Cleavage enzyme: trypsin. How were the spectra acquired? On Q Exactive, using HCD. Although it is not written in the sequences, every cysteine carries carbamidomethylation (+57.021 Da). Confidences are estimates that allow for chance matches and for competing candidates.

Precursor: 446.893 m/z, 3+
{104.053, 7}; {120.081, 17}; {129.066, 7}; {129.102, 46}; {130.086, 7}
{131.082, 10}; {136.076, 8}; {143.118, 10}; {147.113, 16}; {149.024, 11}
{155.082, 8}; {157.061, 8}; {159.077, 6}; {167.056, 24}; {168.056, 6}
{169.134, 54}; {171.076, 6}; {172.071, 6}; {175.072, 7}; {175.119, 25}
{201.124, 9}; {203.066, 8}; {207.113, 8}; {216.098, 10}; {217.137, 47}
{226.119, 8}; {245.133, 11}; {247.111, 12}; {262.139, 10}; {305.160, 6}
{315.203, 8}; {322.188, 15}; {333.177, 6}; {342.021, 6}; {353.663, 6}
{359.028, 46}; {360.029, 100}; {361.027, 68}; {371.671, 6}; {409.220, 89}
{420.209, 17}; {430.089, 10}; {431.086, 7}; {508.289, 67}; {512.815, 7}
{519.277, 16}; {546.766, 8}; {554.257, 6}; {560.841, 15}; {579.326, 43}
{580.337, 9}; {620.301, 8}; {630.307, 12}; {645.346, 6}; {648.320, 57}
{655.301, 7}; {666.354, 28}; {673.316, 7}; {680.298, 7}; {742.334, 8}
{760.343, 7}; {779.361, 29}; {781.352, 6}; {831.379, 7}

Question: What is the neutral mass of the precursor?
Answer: Using (m/z − 1.00728) × 3, the mass is 1337.657 Da.

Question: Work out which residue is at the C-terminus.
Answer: R (arginine).

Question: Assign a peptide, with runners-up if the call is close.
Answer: SDKPGSTSAVSFR
Confidence: 99%

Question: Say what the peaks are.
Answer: 175.119 [y1], 322.188 [y2], 409.220 [y3], 508.289 [y4], 579.326 [y5], 666.354 [y6], 203.066 [b2], 673.316 [b7], 760.343 [b8], 831.379 [b9], 305.160 [y2-NH3], 554.257 [b6-H2O], 655.301 [b7-H2O], 742.334 [b8-H2O], 371.671 [b8-H2O(2+)], 175.072 [a2], 120.081 [imm(F)]

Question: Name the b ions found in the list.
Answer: b2, b7, b8 and b9.

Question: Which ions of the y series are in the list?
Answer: y1, y2, y3, y4, y5 and y6.

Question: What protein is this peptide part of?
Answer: Vesicle-associated membrane protein-associated protein A (Vapa, Q9WV55), residues 209 to 221.